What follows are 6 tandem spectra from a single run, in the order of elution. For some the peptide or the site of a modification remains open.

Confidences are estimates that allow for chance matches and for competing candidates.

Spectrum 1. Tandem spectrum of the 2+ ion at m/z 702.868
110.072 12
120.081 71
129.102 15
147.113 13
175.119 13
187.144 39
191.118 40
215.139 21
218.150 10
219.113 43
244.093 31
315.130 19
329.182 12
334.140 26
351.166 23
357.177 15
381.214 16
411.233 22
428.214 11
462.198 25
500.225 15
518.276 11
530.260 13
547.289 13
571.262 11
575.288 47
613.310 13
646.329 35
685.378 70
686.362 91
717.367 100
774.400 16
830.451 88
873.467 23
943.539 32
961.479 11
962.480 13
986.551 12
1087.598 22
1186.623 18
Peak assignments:
y1 147.113
y2 218.150
y3 381.214
y4 518.276
y6 646.329
y7 717.367
y9 943.539
y11 1186.623
b2 219.113
b3 334.140
b4 462.198
b5 575.288
y1-H2O 129.102
a2 191.118
a5 547.289
int DQ 244.093
int ADQ 315.130
int DQL 357.177
int ADQL 428.214
immonium H 110.072
immonium F 120.081
Leading candidate: FADQLIAAGHYAK, probability 99%

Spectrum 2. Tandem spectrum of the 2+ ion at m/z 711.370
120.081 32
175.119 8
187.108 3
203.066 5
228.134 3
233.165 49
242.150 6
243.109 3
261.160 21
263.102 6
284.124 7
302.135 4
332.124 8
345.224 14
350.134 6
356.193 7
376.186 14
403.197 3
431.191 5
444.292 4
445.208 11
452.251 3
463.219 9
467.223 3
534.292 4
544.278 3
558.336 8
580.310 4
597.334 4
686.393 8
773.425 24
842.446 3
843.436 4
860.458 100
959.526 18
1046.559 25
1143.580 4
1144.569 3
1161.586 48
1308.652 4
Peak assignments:
y1 175.119
y3 345.224
y4 444.292
y5 558.336
y6 686.393
y7 773.425
y8 860.458
y9 959.526
y10 1046.559
y11 1161.586
y12 1308.652
b2 261.160
b3 376.186
b4 463.219
y8-H2O 842.446
y8-NH3 843.436
y11-H2O 1143.580
b4-H2O 445.208
b5-H2O 544.278
a2 233.165
int SV 187.108
int DS 203.066
int QN 243.109
int FD 263.102
int DSV-H2O 284.124
int DSV 302.135
int FDS-H2O 332.124
int FDS 350.134
immonium F 120.081
Leading candidate: LFDSVSSQNVGLR, probability 99%

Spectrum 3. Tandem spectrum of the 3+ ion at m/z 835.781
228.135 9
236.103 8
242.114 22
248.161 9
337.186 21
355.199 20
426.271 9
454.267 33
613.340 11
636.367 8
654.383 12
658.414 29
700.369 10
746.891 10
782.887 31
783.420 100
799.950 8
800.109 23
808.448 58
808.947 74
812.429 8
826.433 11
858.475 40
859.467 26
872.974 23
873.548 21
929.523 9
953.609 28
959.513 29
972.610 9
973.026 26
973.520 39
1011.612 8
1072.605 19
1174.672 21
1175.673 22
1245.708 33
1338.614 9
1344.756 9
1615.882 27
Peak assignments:
y2 248.161
y6 658.414
y8 873.548
y9 972.610
y11 1174.672
y12 1245.708
y13 1344.756
y16 1615.882
y16²⁺ 808.448
y17²⁺ 872.974
y18²⁺ 929.523
y19²⁺ 973.026
y16-NH3²⁺ 799.950
b8-CH4SO 826.433
y16²⁺ iso1 808.947
y19²⁺ iso1 973.520
y11 iso1 1175.673
Leading candidate: (carb)-M(ox)GTLVSLEPSSVASDVSKPVLTTK, probability 90%

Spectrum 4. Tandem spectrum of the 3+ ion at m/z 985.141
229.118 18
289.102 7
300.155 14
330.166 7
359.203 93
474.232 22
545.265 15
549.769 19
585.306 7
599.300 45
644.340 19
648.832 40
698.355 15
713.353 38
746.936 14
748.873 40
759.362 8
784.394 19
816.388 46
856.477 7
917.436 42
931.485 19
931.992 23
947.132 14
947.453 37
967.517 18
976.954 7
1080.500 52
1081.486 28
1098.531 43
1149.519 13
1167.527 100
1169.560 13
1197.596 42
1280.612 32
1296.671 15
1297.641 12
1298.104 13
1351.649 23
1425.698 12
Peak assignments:
y3 359.203
y4 474.232
y5 545.265
y6 644.340
y7 759.362
y8 816.388
y9 917.436
y10 1080.500
y11 1167.527
y12 1280.612
y13 1351.649
y11-H2O 1149.519
int VE 229.118
int VEA 300.155
Leading candidate: (ac)-MLLGM(ox)EAAGSAGGVVEAAISYTGDVADPSR, probability 80%; (ac)-M(ox)LLGMEAAGSAGGVVEAAISYTGDVADPSR, probability 5%

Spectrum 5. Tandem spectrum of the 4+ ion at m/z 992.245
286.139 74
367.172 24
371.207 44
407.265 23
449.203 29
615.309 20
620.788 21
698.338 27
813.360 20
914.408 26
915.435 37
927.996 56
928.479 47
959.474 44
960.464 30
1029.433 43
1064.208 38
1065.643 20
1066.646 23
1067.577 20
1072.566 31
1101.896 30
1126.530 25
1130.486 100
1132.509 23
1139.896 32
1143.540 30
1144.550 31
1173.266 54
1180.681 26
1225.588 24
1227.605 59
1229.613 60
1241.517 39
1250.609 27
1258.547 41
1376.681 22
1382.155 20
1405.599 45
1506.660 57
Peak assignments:
y9 959.474
y10 1072.566
y20²⁺ 1067.577
y25²⁺ 1376.681
y32³⁺ 1139.896
b3 286.139
b4 449.203
b26-NH3²⁺ 1382.155
Leading candidate: DAVYVDLGGSHVFQDEVGPTHELVQSLISTHSTIDAK selected as M+1, probability 60%

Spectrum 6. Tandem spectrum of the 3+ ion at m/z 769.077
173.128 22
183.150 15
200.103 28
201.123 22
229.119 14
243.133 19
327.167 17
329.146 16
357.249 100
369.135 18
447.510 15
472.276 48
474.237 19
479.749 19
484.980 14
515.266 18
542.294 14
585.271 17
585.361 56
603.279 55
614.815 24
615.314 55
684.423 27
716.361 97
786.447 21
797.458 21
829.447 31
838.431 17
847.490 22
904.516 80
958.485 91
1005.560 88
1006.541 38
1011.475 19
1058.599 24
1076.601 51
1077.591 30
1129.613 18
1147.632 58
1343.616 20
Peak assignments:
y3 357.249
y4 472.276
y5 585.361
y6 684.423
y7 847.490
y8 904.516
y9 1005.560
y10 1076.601
y11 1147.632
b4 327.167
b5 474.237
b6 603.279
b7 716.361
b8 829.447
b9 958.485
y10-H2O 1058.599
y11-H2O 1129.613
b6-H2O 585.271
int AQ 200.103
int ID-CO 201.123
int ID 229.119
int EL 243.133
int EAQ 329.146
Leading candidate: PGTAFELLEAQAATGYVIDPIK selected as M+1, probability 90%

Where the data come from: The sample comes from Homo sapiens. Sample conditions: run type: fraction series; strain: Hep3B; material: cells; health: hepatocellular carcinoma; method: Q Exactive, data-dependent LC-MS/MS; fraction: fraction 11. Note that fragmentation was by HCD.